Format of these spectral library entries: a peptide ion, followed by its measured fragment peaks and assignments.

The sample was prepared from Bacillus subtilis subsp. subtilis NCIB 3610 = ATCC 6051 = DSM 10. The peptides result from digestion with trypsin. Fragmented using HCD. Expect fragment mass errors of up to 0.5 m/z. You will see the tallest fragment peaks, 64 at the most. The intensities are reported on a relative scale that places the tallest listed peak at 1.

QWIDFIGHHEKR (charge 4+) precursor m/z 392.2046
229.16: 0.063
233.19: 0.104
235.19: 0.128
245.14: 0.031
249.06: 0.038
253.18: 0.029
255.22: 0.031
261.20: 0.048
263.07: 0.059
267.12: 0.051
269.17: 0.099
270.14: 0.208
271.08: 0.036
272.14: 0.040
280.15: 0.051
285.34: 0.227 (y4²⁺)
287.08: 0.084 (a2)
297.16: 0.127 (b2-H2O)
298.16: 0.119
303.20: 0.276 (y2)
304.26: 0.030
308.15: 0.041
314.06: 0.109
315.05: 0.086
332.16: 0.028
336.26: 0.031
353.97: 0.262
355.99: 0.037
364.27: 0.033
364.90: 0.414
370.31: 0.030
373.38: 0.046
374.30: 0.032
375.19: 0.033
382.36: 1.000 (y6²⁺)
410.15: 0.080 (b3-H2O)
411.13: 0.073
415.19: 0.037 (y3-NH3)
417.16: 0.030
428.23: 0.053 (b3)
430.05: 0.052
432.21: 0.176 (y3)
438.84: 0.421 (y7²⁺)
451.18: 0.065
461.15: 0.054
480.10: 0.039
500.16: 0.069
512.54: 0.185 (y8²⁺)
525.16: 0.275 (b4-H2O)
526.17: 0.109
543.18: 0.062 (b4)
552.25: 0.045 (y4-NH3)
560.88: 0.070
564.23: 0.121
569.53: 0.927 (y9²⁺ or y4)
571.22: 0.031
577.17: 0.034
626.45: 0.032
644.23: 0.035
672.17: 0.098
673.23: 0.034
706.28: 0.030 (y5)
763.36: 0.125 (y6)
764.42: 0.033 (y6 isotope)
Posterior probability: 0.99

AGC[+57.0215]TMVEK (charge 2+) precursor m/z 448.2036
201.13: 0.128
204.17: 0.082
217.11: 0.081
218.11: 0.113
228.15: 0.082
229.19: 0.083
230.17: 0.089
233.07: 0.180
234.08: 0.285
240.15: 0.125
242.25: 0.119
244.21: 0.104
249.13: 0.156
258.13: 0.434
260.13: 0.698
261.04: 0.157
262.15: 0.130
273.94: 0.151
276.16: 0.471 (y2)
284.13: 0.387
289.14: 0.245 (b3)
299.10: 0.085
302.22: 0.095
315.16: 0.083
316.18: 0.126
319.17: 0.158
320.19: 0.241
329.80: 0.250
332.18: 0.105
338.15: 0.338
345.11: 0.106
347.11: 0.222
348.62: 0.497
358.32: 0.281
360.16: 0.100
362.96: 0.122
375.17: 0.640 (y3)
376.19: 0.127 (y3 isotope)
384.36: 0.518 (y6²⁺)
386.25: 0.228
393.21: 0.181
394.10: 0.135
395.27: 0.109
404.18: 0.276
412.21: 0.143
413.08: 0.133
430.26: 0.789
439.93: 0.130
461.17: 0.089
492.07: 0.092
506.20: 0.439 (y4)
507.10: 0.092 (y4 isotope)
559.21: 0.596
607.22: 1.000 (y5)
608.15: 0.194 (y5 isotope)
619.34: 0.125
663.24: 0.103
696.28: 0.105
750.17: 0.079 (y6-NH3)
767.21: 0.553 (y6)
768.21: 0.226 (y6 isotope)
782.19: 0.108
824.23: 0.843 (y7)
825.30: 0.206 (y7 isotope)
Posterior probability: 0.99

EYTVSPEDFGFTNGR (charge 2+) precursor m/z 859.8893
207.06: 0.077
227.17: 0.069
232.09: 0.107 (y2)
235.00: 0.086
242.15: 0.065
247.14: 0.151
256.04: 0.074
256.97: 0.064
258.11: 0.063
265.10: 0.358 (a2)
270.14: 0.086
272.18: 0.116
274.03: 0.072
275.18: 0.195 (b2-H2O)
276.07: 0.120
288.19: 0.125
289.25: 0.125
293.12: 0.272 (b2)
330.21: 0.091
331.20: 0.074
342.08: 0.084
346.13: 0.099 (y3)
347.08: 0.175
348.06: 0.075
358.10: 0.254
376.08: 0.408 (b3-H2O)
377.11: 0.078
388.18: 0.069
394.16: 0.189 (b3)
395.16: 0.124
401.22: 0.065
403.96: 0.076
429.23: 0.188 (y4-H2O)
430.09: 0.104
447.04: 0.188 (y4)
457.15: 0.088 (y8²⁺)
475.16: 0.146 (b4-H2O)
481.21: 0.065
499.11: 0.077
500.03: 0.063
503.14: 0.190
516.15: 0.128
535.16: 0.109
562.29: 0.065 (b5-H2O)
570.26: 0.112 (y10²⁺)
587.20: 0.150
594.16: 0.082 (y5)
602.31: 0.072
606.23: 0.065
651.21: 0.137 (y6)
705.15: 0.065
718.17: 0.221
798.29: 0.364 (y7)
799.30: 0.069 (y7 isotope)
847.25: 0.370
913.36: 0.180 (y8)
960.38: 0.332
1031.49: 0.313
1042.32: 0.092 (y9)
1100.42: 0.071
1118.48: 0.834
1119.60: 0.155
1139.49: 1.000 (y10)
1140.59: 0.276 (y10 isotope)
Posterior probability: 0.99

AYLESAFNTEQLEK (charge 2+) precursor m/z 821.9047
207.13: 1.000 (a2)
208.12: 0.143
212.21: 0.177
215.09: 0.226
226.24: 0.185
228.13: 0.146
235.14: 0.900 (b2)
243.14: 0.440
245.16: 0.243
249.23: 0.256
253.07: 0.132
258.16: 0.351 (y2-H2O)
262.10: 0.150
271.29: 0.148
276.00: 0.266 (y2)
303.19: 0.134
322.25: 0.134
330.13: 0.195 (b3-H2O)
338.06: 0.194
345.90: 0.124
348.14: 0.356 (b3)
359.19: 0.197
364.16: 0.153
371.17: 0.139 (y3-H2O)
375.10: 0.267
381.11: 0.144
382.37: 0.126
389.04: 0.306 (y3)
406.09: 0.139
406.99: 0.126
455.88: 0.129
473.14: 0.141
474.30: 0.143
488.08: 0.131
494.16: 0.142
500.16: 0.239 (y4-NH3)
504.29: 0.133
517.27: 0.233 (y4)
561.99: 0.151
575.26: 0.132
581.36: 0.124
602.39: 0.132
639.19: 0.126
646.28: 0.176 (y5)
647.01: 0.159
666.21: 0.130
667.18: 0.204
674.96: 0.187
729.12: 0.125
730.28: 0.128 (y6-NH3)
747.48: 0.199 (y6)
750.78: 0.138
760.08: 0.125
804.13: 0.282
804.99: 0.225
843.37: 0.154 (y7-H2O)
844.32: 0.125
861.23: 0.304 (y7)
891.40: 0.126
1008.41: 0.355 (y8)
1009.37: 0.161 (y8 isotope)
1062.32: 0.130
1079.64: 0.259 (y9)
1166.54: 0.156 (y10)
Posterior probability: 0.99

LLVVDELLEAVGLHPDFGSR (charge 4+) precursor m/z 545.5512
201.03: 0.248
215.15: 0.102
219.11: 0.136
227.13: 0.190 (b2)
229.21: 0.103
233.10: 0.095
243.25: 0.111
246.11: 0.161
261.25: 0.095
284.24: 0.114
313.87: 0.248
320.13: 0.237
332.13: 0.172
336.42: 0.106
345.24: 0.176
399.12: 0.129
404.95: 0.104
408.62: 0.095
415.11: 0.120
431.33: 0.104
433.17: 0.180
447.36: 0.226
456.28: 0.094
459.19: 0.951
460.20: 0.255
461.00: 0.113
466.31: 0.179 (y4)
493.42: 0.260 (y9²⁺)
502.15: 0.128
518.12: 0.109
528.07: 0.291
536.93: 0.250
540.03: 0.102
542.73: 0.219 (y10²⁺)
558.18: 1.000
559.21: 0.331
569.46: 0.112
578.24: 0.210 (y11²⁺)
579.02: 0.211
589.86: 0.098
605.10: 0.113
633.16: 0.140
634.00: 0.190
642.97: 0.539 (y12²⁺)
669.28: 0.213 (b6)
671.29: 0.539
672.42: 0.292
678.18: 0.410 (y6)
679.19: 0.178 (y6 isotope)
682.06: 0.094
699.40: 0.211 (y13²⁺)
717.98: 0.090
742.25: 0.590
743.36: 0.210
746.20: 0.287
747.11: 0.172
782.41: 0.113 (b7)
814.96: 0.087
889.35: 0.359
890.43: 0.245
894.42: 0.089
964.31: 0.148
965.34: 0.105
1003.31: 0.086 (b19²⁺)
Posterior probability: 0.99